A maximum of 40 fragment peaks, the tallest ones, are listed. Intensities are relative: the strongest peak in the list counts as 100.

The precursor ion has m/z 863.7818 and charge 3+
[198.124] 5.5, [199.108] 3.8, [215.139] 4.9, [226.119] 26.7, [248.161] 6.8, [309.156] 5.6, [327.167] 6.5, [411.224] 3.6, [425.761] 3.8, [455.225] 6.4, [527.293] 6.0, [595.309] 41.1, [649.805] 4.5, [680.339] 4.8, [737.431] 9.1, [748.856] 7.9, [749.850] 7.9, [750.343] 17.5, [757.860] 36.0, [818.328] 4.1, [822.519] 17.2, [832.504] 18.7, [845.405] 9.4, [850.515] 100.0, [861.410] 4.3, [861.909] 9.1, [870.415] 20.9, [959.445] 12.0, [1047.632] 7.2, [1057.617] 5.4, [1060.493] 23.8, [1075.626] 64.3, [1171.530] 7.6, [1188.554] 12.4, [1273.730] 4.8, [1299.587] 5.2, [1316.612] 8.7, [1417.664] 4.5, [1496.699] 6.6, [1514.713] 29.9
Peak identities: 248.161 (y2 +TK) | 411.224 (y3 +Y) | 595.309 (y5 +PS) | 845.405 (y7 +SY) | 959.445 (y8 +N) | 1060.493 (y9 +T) | 1188.554 (y10 +Q) | 1316.612 (y11 +Q) | 1417.664 (y12 +T) | 1514.713 (y13 +P) | 757.860 (y13++) | 870.415 (y15++ +PQ) | 527.293 (b4) | 737.431 (b6 +PL) | 850.515 (b7 +I) | 425.761 (b7++) | 1075.626 (b9 +PQ) | 1273.730 (b11 +PT) | 1171.530 (y10-NH3) | 1299.587 (y11-NH3) | 649.805 (y11-H2O++) | 1496.699 (y13-H2O) | 748.856 (y13-H2O++) | 861.410 (y15-H2O++) | 861.909 (y15-NH3++) | 832.504 (b7-H2O) | 1057.617 (b9-H2O) | 215.139 (a2) | 822.519 (a7) | 1047.632 (a9) | 198.124 (int. PQ-CO) | 199.108 (int. PT) | 226.119 (int. PQ) | 309.156 (int. QPT-H2O) | 327.167 (int. QPT) | 455.225 (int. QPTQ) | 680.339 (int. PQPTQQ)
Peptide: EIQRPLIPQPTQQTNSYPSYTK, probability 0.99
Calculated monoisotopic mass: 2588.3235 Da; Precursor error: +0.0 ppm; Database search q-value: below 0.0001; Protein: LP21121p (dmCG15098, Q4QQB9); Taxon: Drosophila melanogaster; Order taken from the database: E1-R4, P5-L6, P8-Q9, S16-Y17, P18-S19, T21-K22

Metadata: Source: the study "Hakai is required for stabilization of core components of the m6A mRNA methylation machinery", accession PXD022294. The origin of the sample is Drosophila melanogaster. Digestion: trypsin. Mass spectrometer Q Exactive Plus, fragmentation HCD.